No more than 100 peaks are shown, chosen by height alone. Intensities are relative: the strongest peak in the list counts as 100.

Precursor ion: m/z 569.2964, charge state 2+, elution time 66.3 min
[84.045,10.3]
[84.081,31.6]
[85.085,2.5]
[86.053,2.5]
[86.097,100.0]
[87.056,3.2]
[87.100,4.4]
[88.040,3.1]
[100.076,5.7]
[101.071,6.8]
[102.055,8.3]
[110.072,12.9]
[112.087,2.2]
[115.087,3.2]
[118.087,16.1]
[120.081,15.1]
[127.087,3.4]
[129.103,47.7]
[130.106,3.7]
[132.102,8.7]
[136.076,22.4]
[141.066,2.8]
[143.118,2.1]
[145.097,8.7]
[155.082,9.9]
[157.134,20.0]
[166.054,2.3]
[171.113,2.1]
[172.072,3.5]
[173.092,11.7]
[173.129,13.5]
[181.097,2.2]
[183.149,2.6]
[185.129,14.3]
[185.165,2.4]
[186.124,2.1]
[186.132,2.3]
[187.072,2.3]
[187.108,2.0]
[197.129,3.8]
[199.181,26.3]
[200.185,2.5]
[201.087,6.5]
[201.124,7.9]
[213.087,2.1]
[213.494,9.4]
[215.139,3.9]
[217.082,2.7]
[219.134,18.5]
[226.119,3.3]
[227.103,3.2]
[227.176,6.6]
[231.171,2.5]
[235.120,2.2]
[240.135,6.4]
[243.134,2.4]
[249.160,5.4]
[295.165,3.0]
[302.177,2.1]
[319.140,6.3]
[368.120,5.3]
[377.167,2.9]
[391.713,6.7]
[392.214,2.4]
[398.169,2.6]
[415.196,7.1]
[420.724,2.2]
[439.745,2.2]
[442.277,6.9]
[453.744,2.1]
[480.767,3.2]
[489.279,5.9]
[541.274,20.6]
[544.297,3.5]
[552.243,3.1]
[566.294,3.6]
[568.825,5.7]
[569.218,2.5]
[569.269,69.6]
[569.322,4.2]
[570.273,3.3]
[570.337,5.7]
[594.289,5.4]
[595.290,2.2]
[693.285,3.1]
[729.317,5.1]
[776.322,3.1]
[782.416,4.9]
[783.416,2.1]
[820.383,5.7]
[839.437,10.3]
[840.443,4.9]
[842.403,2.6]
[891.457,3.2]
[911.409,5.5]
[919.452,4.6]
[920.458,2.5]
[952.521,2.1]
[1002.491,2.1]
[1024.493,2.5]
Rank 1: IIDDHPEVTV
Probability: 0.99
Next best: none
Formula: C50H80N12O18
Monoisotopic mass: 1136.5714 Da
Precursor mass error: +6.1 ppm
Intensity explained: 34%
Source protein: Protein PRRC2C (PRRC2C, Q9Y520)
Taxon: Homo sapiens
Neutral mass: 1136.578 Da
Annotated peaks:
  118.087 y1
  219.134 y2
  544.297 y5
  911.409 y8
  1024.493 y9
  227.176 b2
  594.289 b5
  820.383 b7
  919.452 b8
  100.076 y1-H2O
  201.124 y2-H2O
  1002.491 b9-H2O
  199.181 a2
  566.294 a5
  891.457 a8
  368.120 internal DDH
  84.045 Imm-E-H2O
  86.097 Imm-L/I
  88.040 Imm-D
  102.055 Imm-E
  110.072 Imm-H
  87.100 Imm-L/I+i
  200.185 a2+i
  595.290 b5+i
  920.458 b8+i

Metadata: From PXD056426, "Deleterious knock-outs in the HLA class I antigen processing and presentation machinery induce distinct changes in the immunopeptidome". Origin (species): Homo sapiens. Experimental condition: strain: HAP1; material: cultured cells; extract: HLA class I immunopeptides (W6/32 immunoprecipitation). Protease digestion: not performed. Instrument: Q Exactive HF; fragmentation: HCD.